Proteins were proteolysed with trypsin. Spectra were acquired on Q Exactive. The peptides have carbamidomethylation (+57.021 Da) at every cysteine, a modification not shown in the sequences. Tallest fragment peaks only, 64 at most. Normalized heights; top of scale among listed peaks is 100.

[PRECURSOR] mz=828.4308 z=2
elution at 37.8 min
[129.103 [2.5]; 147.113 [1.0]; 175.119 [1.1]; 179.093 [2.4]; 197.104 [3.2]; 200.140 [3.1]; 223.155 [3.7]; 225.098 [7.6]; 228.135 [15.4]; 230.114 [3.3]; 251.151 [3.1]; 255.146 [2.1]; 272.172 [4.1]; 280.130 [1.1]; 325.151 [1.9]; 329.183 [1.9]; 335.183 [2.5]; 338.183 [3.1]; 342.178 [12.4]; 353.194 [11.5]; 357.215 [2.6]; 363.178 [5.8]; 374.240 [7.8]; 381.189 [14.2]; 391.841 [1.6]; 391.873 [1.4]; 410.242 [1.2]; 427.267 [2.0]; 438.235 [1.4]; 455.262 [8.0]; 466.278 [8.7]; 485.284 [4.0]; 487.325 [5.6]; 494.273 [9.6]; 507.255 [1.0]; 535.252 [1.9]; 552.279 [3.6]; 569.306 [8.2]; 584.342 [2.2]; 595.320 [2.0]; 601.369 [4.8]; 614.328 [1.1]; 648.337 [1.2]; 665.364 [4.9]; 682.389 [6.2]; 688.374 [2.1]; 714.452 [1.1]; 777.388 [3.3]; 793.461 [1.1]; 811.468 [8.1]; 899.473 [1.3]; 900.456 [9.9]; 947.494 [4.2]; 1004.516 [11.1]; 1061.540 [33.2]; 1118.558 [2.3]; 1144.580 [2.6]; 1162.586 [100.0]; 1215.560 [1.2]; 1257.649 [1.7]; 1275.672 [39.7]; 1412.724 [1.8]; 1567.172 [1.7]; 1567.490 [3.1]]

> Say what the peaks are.
175.119 = y1, 272.172 = y2, 485.284 = y4, 614.328 = y5, 777.388 = y6, 947.494 = y8, 1004.516 = y9, 1061.540 = y10, 1162.586 = y11, 1275.672 = y12, 1412.724 = y13, 381.189 = b4, 494.273 = b5, 595.320 = b6, 255.146 = y2-NH3, 1144.580 = y11-H2O, 363.178 = b4-H2O, 129.103 = a2, 353.194 = a4, 466.278 = a5, 197.104 = int SH-CO, 223.155 = int HI-CO, 225.098 = int SH, 228.135 = int GGL, 251.151 = int HI, 329.183 = int ITGG, 338.183 = int SHI

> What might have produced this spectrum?
GVSHITGGGLYENVPR
Est. probability: 99%

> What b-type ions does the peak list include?
b4, b5 and b6.

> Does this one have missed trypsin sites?
No site was missed.

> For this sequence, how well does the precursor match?
The calculated value is m/z 828.4286, and the resulting error is +2.6 ppm.

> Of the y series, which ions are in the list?
y1, y2, y4, y5, y6, y8, y9, y10, y11, y12 and y13.